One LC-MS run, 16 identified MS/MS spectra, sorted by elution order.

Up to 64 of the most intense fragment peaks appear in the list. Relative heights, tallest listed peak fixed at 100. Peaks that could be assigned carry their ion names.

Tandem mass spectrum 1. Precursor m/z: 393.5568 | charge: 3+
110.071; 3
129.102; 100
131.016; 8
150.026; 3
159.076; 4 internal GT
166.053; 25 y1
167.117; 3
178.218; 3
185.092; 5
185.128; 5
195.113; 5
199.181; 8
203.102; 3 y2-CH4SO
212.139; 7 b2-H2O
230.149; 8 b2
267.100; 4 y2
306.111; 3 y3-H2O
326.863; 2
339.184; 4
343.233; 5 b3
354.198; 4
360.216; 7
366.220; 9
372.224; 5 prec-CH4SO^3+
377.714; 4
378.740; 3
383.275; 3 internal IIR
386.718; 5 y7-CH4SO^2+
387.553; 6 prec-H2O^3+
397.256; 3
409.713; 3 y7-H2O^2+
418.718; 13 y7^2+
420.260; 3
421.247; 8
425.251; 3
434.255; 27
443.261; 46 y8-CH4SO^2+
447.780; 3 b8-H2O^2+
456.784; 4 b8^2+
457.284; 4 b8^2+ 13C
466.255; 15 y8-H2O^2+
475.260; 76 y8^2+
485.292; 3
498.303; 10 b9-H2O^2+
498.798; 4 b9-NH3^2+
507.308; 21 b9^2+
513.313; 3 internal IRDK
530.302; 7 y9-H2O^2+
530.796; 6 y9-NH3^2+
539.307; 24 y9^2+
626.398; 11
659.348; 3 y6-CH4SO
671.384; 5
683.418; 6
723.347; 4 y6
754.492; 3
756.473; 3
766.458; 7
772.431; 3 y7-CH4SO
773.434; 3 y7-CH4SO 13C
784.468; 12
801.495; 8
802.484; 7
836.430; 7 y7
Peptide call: TKIIRDKGTM[Oxidation]
Confidence: 0.99
Close rivals: none
Precursor mass error: -0.3 ppm
Bond coverage: 6 of 9
Source protein: Carbamoyl-phosphate synthase [ammonia], mitochondrial (CPS1, P31327)
Residues: 170-179
Precursor neutral mass: 1177.649 Da

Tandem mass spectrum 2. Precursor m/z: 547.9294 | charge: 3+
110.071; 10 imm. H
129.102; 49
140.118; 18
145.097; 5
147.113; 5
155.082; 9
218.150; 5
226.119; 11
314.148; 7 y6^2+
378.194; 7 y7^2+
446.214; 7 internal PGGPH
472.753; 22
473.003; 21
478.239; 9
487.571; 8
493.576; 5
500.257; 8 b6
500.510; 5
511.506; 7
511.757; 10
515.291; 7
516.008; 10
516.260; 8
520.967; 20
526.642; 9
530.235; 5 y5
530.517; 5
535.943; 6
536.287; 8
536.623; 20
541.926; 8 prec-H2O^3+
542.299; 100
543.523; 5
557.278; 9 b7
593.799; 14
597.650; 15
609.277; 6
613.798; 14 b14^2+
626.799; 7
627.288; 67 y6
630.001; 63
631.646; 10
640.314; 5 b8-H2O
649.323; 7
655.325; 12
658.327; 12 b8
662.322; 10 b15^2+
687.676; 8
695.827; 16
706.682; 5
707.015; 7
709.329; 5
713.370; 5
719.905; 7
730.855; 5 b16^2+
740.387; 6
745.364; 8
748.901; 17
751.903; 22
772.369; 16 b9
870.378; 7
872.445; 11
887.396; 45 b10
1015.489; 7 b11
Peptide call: GGARASGTNDKPGGPHY
Confidence: 0.99
Close rivals: none
Precursor mass error: +0.5 ppm
Bond coverage: 10 of 16
Source protein: Delta-1-pyrroline-5-carboxylate dehydrogenase, mitochondrial (ALDH4A1, P30038)
Residues: 521-537
Precursor neutral mass: 1640.766 Da

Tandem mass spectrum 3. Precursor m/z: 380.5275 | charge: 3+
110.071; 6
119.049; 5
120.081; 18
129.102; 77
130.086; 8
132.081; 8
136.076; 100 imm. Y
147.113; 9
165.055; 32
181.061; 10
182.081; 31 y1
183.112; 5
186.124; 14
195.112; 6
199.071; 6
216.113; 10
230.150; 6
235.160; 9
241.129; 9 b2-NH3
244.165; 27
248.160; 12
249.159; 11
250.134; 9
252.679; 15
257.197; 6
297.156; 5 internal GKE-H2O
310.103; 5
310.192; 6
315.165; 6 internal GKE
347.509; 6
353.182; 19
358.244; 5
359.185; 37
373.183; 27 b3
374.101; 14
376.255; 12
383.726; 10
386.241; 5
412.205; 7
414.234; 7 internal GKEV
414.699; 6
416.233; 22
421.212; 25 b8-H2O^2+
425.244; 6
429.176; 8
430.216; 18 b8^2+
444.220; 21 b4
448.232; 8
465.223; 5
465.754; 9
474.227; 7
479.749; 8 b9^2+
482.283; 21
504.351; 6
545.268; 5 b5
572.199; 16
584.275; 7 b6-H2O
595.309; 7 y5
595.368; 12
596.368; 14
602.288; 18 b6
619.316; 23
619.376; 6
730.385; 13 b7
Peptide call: TRDATGKEVY
Confidence: 0.99
Close rivals: none
Precursor mass error: -1.0 ppm
Bond coverage: 7 of 9
Source protein: Glycine dehydrogenase (decarboxylating), mitochondrial (GLDC, P23378)
Residues: 352-361
Precursor neutral mass: 1138.561 Da

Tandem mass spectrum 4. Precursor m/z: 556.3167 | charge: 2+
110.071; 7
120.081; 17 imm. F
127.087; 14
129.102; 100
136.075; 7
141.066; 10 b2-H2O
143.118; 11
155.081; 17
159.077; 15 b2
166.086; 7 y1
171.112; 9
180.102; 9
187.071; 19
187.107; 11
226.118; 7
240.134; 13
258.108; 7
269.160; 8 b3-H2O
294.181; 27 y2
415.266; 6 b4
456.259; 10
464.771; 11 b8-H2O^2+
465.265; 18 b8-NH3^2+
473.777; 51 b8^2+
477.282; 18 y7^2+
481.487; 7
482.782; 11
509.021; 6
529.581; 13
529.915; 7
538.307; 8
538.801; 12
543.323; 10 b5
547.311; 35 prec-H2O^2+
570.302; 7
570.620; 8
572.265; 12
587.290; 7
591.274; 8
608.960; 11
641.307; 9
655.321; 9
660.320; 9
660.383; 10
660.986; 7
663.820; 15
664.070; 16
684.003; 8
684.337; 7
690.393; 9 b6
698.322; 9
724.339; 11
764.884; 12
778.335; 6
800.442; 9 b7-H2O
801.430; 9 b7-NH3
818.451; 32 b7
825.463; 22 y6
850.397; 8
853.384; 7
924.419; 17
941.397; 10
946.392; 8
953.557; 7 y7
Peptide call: GTKKQFQKF
Confidence: 0.99
Close rivals: none
Precursor mass error: +0.2 ppm
Bond coverage: 7 of 8
Source protein: Small ribosomal subunit protein uS17 (RPS11, P62280)
Residues: 150-158
Precursor neutral mass: 1110.619 Da

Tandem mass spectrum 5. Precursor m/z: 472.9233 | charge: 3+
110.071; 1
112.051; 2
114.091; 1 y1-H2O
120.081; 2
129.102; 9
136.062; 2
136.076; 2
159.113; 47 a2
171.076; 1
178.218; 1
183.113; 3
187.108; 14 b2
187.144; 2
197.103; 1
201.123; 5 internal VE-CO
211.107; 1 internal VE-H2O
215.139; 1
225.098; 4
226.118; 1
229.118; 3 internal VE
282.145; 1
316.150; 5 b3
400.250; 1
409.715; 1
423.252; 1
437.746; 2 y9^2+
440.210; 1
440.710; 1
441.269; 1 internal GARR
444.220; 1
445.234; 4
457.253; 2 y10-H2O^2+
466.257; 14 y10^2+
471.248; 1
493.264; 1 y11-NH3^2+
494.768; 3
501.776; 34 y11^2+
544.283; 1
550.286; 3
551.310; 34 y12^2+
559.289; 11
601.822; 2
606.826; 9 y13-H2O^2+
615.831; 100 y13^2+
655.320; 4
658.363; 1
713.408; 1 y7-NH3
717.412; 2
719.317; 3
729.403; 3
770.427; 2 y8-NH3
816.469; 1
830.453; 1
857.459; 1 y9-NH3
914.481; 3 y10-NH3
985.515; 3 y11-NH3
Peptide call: SVEVAGSGGARRSAL
Confidence: 0.90
Close rivals: none
Precursor mass error: -0.0 ppm
Bond coverage: 5 of 14
Source protein: Long-chain-fatty-acid--CoA ligase 1 (ACSL1, P33121)
Residues: 61-75
Precursor neutral mass: 1415.748 Da

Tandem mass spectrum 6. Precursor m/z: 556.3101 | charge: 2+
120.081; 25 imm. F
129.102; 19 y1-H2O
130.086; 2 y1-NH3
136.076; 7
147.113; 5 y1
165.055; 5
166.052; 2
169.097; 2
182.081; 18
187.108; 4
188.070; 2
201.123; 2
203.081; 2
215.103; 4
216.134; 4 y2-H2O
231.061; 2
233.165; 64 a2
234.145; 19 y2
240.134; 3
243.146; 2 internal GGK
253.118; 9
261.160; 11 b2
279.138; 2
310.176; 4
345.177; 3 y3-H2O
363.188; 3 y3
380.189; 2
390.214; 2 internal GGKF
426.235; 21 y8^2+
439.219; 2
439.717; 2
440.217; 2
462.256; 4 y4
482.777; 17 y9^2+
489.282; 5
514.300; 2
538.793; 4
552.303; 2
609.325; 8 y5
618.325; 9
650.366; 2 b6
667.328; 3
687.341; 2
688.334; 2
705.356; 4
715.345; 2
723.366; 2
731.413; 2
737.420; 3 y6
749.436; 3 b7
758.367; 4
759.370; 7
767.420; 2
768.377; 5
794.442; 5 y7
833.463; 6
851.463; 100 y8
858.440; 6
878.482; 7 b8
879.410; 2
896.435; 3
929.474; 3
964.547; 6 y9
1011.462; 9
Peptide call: FIGGKFVESK
Confidence: 0.99
Close rivals: none
Precursor mass error: -1.5 ppm
Bond coverage: 9 of 9
Source protein: Methylmalonate-semialdehyde/malonate-semialdehyde dehydrogenase [acylating], mitochondrial (ALDH6A1, Q02252)
Residues: 43-52
Precursor neutral mass: 1110.606 Da
Probable co-eluting peptide: VDQTDLEKY (2+), giving 182.081 = y1, 215.103 = b2, 310.176 = y2, 439.219 = y3, 552.303 = y4, 667.328 = y5, 768.377 = y6, 896.435 = y7, 1011.462 = y8

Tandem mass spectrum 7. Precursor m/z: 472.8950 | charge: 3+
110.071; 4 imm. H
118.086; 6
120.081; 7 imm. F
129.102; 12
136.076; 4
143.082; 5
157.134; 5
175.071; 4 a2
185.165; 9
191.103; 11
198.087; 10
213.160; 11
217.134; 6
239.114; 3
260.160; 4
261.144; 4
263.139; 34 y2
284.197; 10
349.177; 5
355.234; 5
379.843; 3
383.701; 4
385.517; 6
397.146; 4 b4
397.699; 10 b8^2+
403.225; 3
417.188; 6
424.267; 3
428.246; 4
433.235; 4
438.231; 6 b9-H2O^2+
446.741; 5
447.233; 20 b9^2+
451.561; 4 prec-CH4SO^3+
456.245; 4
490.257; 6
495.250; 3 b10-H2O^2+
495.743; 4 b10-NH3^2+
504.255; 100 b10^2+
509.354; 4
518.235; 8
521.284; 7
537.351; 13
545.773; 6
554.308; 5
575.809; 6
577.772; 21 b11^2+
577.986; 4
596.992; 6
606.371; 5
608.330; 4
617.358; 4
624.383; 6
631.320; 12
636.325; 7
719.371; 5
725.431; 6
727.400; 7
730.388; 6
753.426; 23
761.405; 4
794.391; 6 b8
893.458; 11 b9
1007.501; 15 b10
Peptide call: DSGHIRGAVNM[Oxidation]PF
Confidence: 0.90
Close rivals: none
Precursor mass error: +1.1 ppm
Bond coverage: 5 of 12
Source protein: Thiosulfate sulfurtransferase (TST, Q16762)
Residues: 201-213
Precursor neutral mass: 1415.663 Da
Probable co-eluting peptide: GSAVITHNF (2+), giving 417.188 = y3, 518.235 = y4, 631.320 = y5, 730.388 = y6

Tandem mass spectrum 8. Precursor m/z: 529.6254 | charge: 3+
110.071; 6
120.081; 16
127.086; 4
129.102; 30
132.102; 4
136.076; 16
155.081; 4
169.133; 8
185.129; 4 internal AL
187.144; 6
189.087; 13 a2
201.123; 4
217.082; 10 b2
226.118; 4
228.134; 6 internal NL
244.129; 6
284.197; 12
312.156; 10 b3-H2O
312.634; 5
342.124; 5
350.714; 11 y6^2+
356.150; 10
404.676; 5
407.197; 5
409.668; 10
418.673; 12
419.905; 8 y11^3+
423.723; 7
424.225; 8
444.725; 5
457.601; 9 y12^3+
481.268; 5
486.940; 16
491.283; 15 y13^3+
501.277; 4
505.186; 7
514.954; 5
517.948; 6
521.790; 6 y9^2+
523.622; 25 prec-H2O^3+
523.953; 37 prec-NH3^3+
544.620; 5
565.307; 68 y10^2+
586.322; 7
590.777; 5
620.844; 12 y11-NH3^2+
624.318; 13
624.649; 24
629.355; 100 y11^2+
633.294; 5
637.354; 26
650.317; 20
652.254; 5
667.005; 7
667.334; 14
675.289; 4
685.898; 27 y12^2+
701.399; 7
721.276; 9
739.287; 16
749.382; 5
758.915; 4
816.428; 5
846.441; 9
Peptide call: DTIKSNLDRALGRQ
Confidence: 0.90
Close rivals: none
Precursor mass error: +0.5 ppm
Bond coverage: 6 of 13
Source protein: Isocitrate dehydrogenase [NADP], mitochondrial (IDH2, P48735)
Residues: 439-452
Precursor neutral mass: 1585.854 Da

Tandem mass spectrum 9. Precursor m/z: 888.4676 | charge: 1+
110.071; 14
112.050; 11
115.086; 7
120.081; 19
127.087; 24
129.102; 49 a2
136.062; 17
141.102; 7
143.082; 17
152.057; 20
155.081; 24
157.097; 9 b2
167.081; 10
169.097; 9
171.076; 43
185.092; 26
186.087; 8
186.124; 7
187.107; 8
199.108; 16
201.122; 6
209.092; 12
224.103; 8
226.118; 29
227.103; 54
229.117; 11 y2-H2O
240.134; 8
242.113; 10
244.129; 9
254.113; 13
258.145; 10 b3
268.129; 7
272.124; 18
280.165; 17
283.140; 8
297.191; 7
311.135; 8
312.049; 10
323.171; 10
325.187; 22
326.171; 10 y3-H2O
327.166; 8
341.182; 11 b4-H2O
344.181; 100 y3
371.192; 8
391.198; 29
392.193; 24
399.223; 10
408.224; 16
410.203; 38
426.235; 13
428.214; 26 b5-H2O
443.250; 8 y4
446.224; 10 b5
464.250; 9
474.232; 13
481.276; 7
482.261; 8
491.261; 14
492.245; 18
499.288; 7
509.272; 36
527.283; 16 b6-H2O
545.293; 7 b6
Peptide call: GVTTSVPEV
Confidence: 0.99
Close rivals: none
Precursor mass error: +0.4 ppm
Bond coverage: 4 of 8
Source protein: Ras and Rab interactor 3 (RIN3, Q8TB24)
Residues: 728-736
Precursor neutral mass: 887.460 Da

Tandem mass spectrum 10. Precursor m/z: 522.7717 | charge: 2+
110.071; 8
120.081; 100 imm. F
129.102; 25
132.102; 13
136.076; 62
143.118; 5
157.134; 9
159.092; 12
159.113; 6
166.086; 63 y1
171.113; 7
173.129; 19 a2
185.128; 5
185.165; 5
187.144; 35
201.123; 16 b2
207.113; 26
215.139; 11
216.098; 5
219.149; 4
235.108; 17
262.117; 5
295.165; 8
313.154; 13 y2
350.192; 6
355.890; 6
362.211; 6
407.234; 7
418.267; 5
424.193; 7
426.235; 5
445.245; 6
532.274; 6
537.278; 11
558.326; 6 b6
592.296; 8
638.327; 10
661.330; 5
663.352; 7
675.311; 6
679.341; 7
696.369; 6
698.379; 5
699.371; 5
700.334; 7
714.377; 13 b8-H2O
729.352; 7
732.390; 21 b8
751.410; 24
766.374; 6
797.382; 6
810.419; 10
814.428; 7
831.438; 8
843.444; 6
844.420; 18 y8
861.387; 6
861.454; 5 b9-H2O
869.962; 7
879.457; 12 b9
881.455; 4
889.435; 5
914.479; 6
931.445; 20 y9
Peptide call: ISSKAASSFF
Confidence: 0.99
Close rivals: none
Precursor mass error: +0.1 ppm
Bond coverage: 5 of 9
Source protein: Spatacsin (SPG11, Q96JI7)
Residues: 1743-1752
Precursor neutral mass: 1043.529 Da

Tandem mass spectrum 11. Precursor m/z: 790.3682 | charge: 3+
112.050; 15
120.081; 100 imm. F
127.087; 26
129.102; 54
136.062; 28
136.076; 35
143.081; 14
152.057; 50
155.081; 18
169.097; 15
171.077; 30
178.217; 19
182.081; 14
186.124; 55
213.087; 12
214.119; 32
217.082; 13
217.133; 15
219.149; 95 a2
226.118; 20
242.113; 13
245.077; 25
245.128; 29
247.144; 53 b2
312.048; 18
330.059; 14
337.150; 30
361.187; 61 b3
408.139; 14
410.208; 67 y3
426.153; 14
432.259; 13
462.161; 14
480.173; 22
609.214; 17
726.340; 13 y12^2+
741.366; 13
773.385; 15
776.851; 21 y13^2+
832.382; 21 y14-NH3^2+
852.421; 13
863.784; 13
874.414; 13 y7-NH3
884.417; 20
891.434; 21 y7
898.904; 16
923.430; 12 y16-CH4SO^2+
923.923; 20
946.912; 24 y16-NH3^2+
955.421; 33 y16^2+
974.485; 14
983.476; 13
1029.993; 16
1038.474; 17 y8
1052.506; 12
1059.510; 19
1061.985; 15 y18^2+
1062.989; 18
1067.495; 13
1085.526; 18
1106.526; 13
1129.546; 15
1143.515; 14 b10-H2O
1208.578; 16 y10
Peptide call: FVNVNDQTNEGIM[Oxidation]HESKPFF
Confidence: 0.90
Close rivals: none
Precursor mass error: +1.4 ppm
Bond coverage: 9 of 19
Source protein: Carbamoyl-phosphate synthase [ammonia], mitochondrial (CPS1, P31327)
Residues: 353-372
Precursor neutral mass: 2368.083 Da

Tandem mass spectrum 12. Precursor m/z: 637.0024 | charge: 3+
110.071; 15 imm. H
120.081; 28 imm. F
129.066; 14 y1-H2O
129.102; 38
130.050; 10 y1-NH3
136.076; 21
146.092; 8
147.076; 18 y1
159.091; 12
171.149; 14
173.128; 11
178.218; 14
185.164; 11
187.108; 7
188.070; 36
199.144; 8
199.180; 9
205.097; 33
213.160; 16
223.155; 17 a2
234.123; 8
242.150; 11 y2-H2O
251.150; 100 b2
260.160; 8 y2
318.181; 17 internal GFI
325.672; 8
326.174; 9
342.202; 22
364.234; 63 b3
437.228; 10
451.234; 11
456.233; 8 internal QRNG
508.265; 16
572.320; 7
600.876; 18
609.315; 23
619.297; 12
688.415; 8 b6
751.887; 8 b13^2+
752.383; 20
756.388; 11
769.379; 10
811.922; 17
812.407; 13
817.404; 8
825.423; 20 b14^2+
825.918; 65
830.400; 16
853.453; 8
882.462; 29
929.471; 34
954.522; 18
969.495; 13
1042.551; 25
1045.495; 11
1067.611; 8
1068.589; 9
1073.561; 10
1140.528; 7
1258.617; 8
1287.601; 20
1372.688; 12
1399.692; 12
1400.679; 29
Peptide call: LHLPNLTEEQRNGFIQ
Confidence: 0.90
Close rivals: none
Precursor mass error: +0.0 ppm
Bond coverage: 6 of 15
Source protein: Immunoglobulin G-binding protein A (spa, P38507)
Residues: 286-301
Precursor neutral mass: 1907.985 Da

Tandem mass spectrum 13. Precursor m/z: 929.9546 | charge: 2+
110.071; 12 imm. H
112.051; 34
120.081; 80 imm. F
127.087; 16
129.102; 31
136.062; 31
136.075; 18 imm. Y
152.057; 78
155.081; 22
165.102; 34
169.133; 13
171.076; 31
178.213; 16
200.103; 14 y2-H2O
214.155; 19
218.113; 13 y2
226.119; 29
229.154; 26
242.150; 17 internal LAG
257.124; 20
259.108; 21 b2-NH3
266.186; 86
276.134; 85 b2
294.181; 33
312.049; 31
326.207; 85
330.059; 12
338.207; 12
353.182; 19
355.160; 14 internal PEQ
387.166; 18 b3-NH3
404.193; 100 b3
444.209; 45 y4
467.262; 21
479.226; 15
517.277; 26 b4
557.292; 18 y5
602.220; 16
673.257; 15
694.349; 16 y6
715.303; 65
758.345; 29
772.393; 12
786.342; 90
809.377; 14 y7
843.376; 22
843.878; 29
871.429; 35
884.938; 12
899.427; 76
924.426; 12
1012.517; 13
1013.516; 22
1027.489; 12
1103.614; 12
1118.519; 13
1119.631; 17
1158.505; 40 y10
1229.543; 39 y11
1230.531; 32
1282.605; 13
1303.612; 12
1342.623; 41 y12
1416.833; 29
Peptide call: FQQILAGEYDHLPEQA
Confidence: 0.99
Close rivals: none
Precursor mass error: +2.6 ppm
Bond coverage: 10 of 15
Source protein: ATP synthase F(1) complex subunit beta, mitochondrial (ATP5F1B, P06576)
Residues: 491-506
Precursor neutral mass: 1857.895 Da

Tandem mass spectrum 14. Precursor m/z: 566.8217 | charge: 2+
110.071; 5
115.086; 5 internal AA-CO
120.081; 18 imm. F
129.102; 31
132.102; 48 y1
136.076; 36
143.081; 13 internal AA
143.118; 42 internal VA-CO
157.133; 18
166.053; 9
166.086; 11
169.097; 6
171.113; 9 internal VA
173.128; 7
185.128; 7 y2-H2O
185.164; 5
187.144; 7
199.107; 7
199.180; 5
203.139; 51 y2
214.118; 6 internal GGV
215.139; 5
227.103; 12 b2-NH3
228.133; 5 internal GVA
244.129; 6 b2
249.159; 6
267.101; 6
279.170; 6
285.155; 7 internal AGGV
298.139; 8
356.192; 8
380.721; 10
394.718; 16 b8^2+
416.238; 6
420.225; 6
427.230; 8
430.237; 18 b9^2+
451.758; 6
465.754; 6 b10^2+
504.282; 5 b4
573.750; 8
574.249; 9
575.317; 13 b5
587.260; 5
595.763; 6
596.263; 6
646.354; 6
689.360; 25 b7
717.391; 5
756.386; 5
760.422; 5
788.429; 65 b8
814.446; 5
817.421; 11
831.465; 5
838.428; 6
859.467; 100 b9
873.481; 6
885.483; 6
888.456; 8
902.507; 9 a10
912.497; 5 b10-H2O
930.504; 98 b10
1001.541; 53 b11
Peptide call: KDFLAGGVAAAI
Confidence: 0.99
Close rivals: none
Precursor mass error: +0.0 ppm
Bond coverage: 8 of 11
Source protein: ADP/ATP translocase 2 (SLC25A5, P05141)
Residues: 10-21
Precursor neutral mass: 1131.629 Da

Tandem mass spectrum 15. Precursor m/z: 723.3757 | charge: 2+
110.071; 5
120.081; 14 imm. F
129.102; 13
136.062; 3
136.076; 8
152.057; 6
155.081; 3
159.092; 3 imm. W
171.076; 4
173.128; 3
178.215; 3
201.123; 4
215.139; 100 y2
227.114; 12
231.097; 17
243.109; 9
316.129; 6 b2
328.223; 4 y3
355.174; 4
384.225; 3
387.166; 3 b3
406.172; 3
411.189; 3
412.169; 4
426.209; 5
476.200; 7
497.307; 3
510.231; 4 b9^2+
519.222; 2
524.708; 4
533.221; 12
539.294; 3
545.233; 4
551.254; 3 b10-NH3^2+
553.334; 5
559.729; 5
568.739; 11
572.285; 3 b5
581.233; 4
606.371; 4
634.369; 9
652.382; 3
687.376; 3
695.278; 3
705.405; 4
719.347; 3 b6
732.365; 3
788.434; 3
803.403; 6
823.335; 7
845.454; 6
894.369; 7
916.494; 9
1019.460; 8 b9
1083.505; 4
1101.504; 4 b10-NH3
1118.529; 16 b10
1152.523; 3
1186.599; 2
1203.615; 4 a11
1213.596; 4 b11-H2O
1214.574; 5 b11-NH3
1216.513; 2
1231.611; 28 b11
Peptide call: WEAGKFGNEVIPV
Confidence: 0.99
Close rivals: none
Precursor mass error: +1.2 ppm
Bond coverage: 7 of 12
Source protein: Acetyl-CoA acetyltransferase, mitochondrial (ACAT1, P24752)
Residues: 226-238
Precursor neutral mass: 1444.737 Da
Probable co-eluting peptide: ALLAGAHA (1+), giving 227.114 = y2, 355.174 = y4, 426.209 = y5, 497.307 = b6, 539.294 = y6, 634.369 = b7, 652.382 = y7

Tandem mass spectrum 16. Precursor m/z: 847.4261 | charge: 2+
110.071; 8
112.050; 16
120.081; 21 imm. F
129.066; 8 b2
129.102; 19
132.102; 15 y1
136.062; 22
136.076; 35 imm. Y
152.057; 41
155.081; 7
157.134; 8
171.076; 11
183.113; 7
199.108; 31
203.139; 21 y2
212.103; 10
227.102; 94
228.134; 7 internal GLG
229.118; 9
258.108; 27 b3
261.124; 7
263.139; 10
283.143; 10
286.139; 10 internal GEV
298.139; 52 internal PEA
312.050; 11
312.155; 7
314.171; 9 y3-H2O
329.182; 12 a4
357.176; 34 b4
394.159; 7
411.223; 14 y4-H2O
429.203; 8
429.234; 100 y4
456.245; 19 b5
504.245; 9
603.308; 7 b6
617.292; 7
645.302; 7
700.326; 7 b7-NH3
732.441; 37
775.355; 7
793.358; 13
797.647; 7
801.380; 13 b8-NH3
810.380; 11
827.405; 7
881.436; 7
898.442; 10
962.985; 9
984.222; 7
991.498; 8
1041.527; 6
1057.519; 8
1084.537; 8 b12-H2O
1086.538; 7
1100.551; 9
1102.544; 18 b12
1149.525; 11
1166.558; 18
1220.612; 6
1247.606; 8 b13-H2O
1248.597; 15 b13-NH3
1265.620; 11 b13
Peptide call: AGEVVFNTGLGGYPEAI
Confidence: 0.99
Close rivals: none
Precursor mass error: +1.0 ppm
Bond coverage: 9 of 16
Source protein: Carbamoyl-phosphate synthase [ammonia], mitochondrial (CPS1, P31327)
Residues: 68-84
Precursor neutral mass: 1692.838 Da

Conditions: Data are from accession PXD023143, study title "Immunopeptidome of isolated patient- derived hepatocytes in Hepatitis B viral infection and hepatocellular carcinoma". The biological source of the sample is Homo sapiens. HLA-I immunoprecipitation from isolated hepatocytes; peptides eluted with 0.15% TFA, 10 kDa filtered, C18/HLB desalted; nanoLC (50 cm C18, 2 h gradient) on Orbitrap Fusion Lumos, positive mode, DDA with HCD fragmentation. Sample conditions: extract: HLA-I bound peptides (immunoprecipitation). No digest: the peptides were measured without adding a protease. Acquisition: HCD on Orbitrap Fusion Lumos.